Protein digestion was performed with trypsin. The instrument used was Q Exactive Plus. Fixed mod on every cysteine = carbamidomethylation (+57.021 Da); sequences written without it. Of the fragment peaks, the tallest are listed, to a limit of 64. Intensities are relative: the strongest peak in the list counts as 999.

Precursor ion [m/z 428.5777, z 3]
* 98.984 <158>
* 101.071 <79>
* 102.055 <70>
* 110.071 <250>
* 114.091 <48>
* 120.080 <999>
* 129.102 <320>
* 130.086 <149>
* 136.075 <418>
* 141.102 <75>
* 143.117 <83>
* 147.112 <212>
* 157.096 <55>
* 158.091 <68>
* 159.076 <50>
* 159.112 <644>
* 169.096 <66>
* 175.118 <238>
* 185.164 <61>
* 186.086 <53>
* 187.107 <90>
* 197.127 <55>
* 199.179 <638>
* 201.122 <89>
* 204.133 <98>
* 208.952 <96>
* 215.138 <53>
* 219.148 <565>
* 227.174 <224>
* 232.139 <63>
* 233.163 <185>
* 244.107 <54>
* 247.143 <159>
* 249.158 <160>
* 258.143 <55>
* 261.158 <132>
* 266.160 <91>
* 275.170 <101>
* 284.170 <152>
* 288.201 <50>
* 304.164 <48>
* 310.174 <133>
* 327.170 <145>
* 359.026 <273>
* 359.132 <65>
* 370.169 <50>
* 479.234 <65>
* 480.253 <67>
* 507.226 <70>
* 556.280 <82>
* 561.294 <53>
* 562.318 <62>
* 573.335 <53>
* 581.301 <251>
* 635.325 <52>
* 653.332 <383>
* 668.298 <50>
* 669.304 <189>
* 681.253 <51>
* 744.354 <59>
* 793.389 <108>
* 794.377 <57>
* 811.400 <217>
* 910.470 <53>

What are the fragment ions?
147.112 -> y1 +K, 284.170 -> y2 +H, 556.280 -> y5 +SNA, 653.332 -> y6 +P, 327.170 -> y6++, 811.400 -> y8 +GT, 910.470 -> y9 +V, 304.164 -> y9+++, 227.174 -> b2 +IL, 129.102 -> y1-H2O, 130.086 -> y1-NH3, 266.160 -> y2-H2O, 635.325 -> y6-H2O, 793.389 -> y8-H2O, 794.377 -> y8-NH3, 199.179 -> a2, 258.143 -> int. VGT, 370.169 -> int. PSNA, 507.226 -> int. PSNAH, 110.071 -> H immonium, 120.080 -> F immonium

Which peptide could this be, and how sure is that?
ILFVGTPSNAHK, probability 0.90